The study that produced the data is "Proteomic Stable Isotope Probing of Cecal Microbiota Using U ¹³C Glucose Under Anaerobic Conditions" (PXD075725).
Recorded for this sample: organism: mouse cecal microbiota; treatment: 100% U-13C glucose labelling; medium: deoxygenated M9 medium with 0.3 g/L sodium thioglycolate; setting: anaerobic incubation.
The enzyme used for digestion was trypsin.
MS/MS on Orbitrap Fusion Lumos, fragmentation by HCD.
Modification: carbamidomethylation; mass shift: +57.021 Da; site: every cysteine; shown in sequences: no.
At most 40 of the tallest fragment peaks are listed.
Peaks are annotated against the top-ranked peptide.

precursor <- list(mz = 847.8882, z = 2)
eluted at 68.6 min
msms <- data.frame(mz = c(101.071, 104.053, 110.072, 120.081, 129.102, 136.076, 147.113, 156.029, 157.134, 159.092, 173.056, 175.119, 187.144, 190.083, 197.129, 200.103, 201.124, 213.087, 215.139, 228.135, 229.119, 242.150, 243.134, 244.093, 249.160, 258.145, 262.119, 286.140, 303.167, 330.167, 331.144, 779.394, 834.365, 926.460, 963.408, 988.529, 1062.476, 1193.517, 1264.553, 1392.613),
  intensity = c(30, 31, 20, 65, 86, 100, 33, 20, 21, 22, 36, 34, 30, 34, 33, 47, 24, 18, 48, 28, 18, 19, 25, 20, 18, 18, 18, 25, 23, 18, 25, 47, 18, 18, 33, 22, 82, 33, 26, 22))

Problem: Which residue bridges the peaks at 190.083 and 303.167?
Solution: The gap comes to 113.084. The residue that fits is leucine or isoleucine (L/I), residue mass 113.084.

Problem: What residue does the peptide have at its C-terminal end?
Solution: Glycine, i.e. G.

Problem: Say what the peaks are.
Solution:
190.083: y2+ +NG
303.167: y3+ +I
258.145: b2+ +KE
834.365: b7+
963.408: b8+ +E
1062.476: b9+ +V
1193.517: b10+ +M
1264.553: b11+ +A
1392.613: b12+ +Q
173.056: y2-NH3+
286.140: y3-NH3+
331.144: MAQ internal
101.071: immonium Q
104.053: immonium M
120.081: immonium F

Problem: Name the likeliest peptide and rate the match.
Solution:
1. KEENFADEVMAQING (99%)

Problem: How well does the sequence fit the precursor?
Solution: The computed m/z is 847.8882; the error is therefore +0.1 ppm.

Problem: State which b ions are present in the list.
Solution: b2, b7, b8, b9, b10, b11 and b12.

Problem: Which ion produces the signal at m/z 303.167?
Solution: The ion observed at m/z 303.167 is y3+. It represents the last 3 residues (ING), charge 1+.